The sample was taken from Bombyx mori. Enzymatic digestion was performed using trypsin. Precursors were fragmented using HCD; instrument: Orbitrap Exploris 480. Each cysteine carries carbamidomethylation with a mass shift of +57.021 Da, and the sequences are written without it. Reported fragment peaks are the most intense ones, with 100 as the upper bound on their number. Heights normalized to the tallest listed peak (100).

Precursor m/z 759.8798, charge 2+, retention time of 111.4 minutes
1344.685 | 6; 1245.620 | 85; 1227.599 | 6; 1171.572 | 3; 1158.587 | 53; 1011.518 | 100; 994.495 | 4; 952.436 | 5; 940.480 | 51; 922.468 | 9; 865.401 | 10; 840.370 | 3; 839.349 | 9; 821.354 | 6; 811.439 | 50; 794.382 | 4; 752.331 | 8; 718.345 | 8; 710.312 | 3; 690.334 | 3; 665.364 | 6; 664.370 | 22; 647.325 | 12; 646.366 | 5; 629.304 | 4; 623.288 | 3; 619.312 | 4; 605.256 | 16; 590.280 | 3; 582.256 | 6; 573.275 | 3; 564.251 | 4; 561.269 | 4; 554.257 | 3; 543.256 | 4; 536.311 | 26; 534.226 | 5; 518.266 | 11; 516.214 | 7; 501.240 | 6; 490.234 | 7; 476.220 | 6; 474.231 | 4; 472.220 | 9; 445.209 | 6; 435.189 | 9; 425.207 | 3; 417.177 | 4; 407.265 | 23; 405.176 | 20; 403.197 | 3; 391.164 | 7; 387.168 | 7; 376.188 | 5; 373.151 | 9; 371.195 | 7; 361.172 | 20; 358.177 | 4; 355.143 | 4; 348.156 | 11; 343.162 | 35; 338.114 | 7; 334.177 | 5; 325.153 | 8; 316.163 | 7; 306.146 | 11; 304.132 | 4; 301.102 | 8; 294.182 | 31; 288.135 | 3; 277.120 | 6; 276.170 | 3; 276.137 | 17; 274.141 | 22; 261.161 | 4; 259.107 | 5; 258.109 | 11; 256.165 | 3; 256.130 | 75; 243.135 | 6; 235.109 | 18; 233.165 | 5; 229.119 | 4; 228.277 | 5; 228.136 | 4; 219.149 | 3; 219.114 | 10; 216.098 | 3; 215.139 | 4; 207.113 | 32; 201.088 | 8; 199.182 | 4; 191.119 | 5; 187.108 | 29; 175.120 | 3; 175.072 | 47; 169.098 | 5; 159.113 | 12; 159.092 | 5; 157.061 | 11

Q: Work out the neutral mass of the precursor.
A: The expression (m/z − 1.00728) × 2 evaluates to 1517.745 Da.

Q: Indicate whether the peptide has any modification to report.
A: None.

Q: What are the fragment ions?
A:
* 294.182 = y2 +FK
* 407.265 = y3 +L
* 536.311 = y4 +E
* 664.370 = y5 +Q
* 811.439 = y6 +F
* 940.480 = y7 +E
* 1011.518 = y8 +A
* 1158.587 = y9 +F
* 1245.620 = y10 +S
* 1344.685 = y11 +V
* 175.072 = b2 +SS
* 274.141 = b3 +V
* 361.172 = b4 +S
* 276.170 = y2-H2O
* 922.468 = y7-H2O
* 994.495 = y8-NH3
* 1227.599 = y10-H2O
* 157.061 = b2-H2O
* 256.130 = b3-H2O
* 343.162 = b4-H2O
* 490.234 = b5-H2O
* 561.269 = b6-H2O
* 159.113 = internal SV-CO
* 169.098 = internal SV-H2O
* 187.108 = internal SV
* 191.119 = internal FA-CO
* 201.088 = internal AE
* 207.113 = internal SF-CO
* 215.139 = internal EL-CO
* 219.114 = internal FA
* 233.165 = internal LF-CO
* 235.109 = internal SF
* 243.135 = internal EL
* 258.109 = internal QE
* 259.107 = internal EF-H2O
* 261.161 = internal LF
* 276.137 = internal FQ
* 277.120 = internal EF
* 288.135 = internal SFA-H2O
* 306.146 = internal SFA
* 334.177 = internal VSF
* 348.156 = internal FAE
* 371.195 = internal QEL
* 387.168 = internal EFQ-H2O
* 405.176 = internal EFQ
* 435.189 = internal SFAE
* 518.266 = internal FQEL

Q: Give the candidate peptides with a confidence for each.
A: SSVSFAEFQELFK
Est. probability: 0.99

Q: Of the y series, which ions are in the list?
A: y2, y3, y4, y5, y6, y7, y8, y9, y10 and y11.

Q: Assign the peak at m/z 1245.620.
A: You are looking at y10 at m/z 1245.620, which corresponds to the last 10 residues (SFAEFQELFK), charge 1+.

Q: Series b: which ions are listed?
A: b2, b3 and b4.

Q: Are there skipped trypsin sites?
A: None.